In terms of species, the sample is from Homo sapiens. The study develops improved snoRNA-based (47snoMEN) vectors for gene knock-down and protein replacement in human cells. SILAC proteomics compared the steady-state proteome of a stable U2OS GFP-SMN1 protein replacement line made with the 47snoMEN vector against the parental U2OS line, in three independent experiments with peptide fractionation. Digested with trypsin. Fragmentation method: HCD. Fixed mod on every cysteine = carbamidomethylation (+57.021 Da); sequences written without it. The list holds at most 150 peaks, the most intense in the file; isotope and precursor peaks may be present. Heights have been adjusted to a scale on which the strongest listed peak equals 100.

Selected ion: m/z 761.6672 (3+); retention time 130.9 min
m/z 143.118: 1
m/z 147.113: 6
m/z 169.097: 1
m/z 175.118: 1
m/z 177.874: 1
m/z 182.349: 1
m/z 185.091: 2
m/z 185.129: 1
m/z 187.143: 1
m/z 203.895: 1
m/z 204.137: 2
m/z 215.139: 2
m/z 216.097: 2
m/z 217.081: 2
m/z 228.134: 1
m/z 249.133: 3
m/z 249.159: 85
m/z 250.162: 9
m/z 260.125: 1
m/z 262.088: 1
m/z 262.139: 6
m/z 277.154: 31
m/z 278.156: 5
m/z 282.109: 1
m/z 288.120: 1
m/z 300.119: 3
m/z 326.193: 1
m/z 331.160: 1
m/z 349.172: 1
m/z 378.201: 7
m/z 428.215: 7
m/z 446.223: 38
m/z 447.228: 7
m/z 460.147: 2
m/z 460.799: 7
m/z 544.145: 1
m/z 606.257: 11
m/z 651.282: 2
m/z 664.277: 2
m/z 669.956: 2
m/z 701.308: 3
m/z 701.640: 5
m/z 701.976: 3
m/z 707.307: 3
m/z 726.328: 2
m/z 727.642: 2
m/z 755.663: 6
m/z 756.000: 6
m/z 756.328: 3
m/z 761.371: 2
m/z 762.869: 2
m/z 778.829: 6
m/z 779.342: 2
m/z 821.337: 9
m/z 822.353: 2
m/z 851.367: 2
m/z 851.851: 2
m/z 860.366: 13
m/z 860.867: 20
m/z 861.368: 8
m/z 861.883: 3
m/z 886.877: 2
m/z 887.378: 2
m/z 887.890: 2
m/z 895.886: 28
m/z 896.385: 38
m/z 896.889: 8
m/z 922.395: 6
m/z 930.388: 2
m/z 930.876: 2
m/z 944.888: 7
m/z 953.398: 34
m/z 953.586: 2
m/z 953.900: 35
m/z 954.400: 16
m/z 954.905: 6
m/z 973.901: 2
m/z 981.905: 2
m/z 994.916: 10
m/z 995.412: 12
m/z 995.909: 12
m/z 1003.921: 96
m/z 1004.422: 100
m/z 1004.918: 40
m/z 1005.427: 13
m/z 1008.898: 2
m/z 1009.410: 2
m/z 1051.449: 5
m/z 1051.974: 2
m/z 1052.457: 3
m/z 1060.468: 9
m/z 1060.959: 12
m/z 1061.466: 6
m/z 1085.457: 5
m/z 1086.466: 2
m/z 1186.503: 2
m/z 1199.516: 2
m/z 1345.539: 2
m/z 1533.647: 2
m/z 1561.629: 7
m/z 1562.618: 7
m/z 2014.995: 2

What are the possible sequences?
YLTN(+0.98)AYSRDEFTNTCPSDK, secure, 99%

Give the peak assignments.
y1 (147.11) | internal-PS (185.09) | internal-LT-CO (187.14) | internal-LT (215.14) | internal-TN (216.10) | internal-TN(+0.98) (217.08) | a2 (249.16) | a2 iso1 (250.16) | y2 (262.14) | b2 (277.15) | b2 iso1 (278.16) | internal-PSD-H2O (282.11) | internal-TN(+0.98)A (288.12) | internal-PSD (300.12) | y3-H2O (331.16) | y3 (349.17) | b3 (378.20) | y4-H2O (428.22) | y4 (446.22) | y4 iso1 (447.23) | internal-CPSD (460.15) | y5 (606.26) | y6 (707.31) | precursor-H2O 3+ (755.66) | precursor-H2O 3+ iso1 (756.00) | precursor-H2O 3+ iso2 (756.33) | y13 2+ (778.83) | y7 (821.34) | y14-H2O 2+ (851.37) | y14-NH3 2+ (851.85) | y14 2+ (860.37) | y14 2+ iso1 (860.87) | y14 2+ iso2 (861.37) | y15-H2O 2+ (886.88) | y15-H2O 2+ iso1 (887.38) | y15 2+ (895.89) | y15 2+ iso1 (896.39) | y15 2+ iso2 (896.89) | y8 (922.40) | y16-NH3 2+ (944.89) | y16 2+ (953.40) | y16 2+ iso1 (953.90) | y16 2+ iso2 (954.40) | y16 2+ iso3 (954.91) | y17-H2O 2+ (994.92) | y17-H2O 2+ iso1 (995.41) | y17-H2O 2+ iso2 (995.91) | y17 2+ (1003.92) | y17 2+ iso1 (1004.42) | y17 2+ iso2 (1004.92) | y17 2+ iso3 (1005.43) | y9-H2O (1051.45) | y9-H2O iso1 (1052.46) | y18 2+ (1060.47)

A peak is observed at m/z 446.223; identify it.
m/z 446.223 is labelled y4, which refers to the last 4 residues (PSDK), charge 1+.

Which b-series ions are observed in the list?
b2 and b3.

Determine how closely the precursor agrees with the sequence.
Since the calculated m/z is 761.6672, the error works out to 0.0 ppm.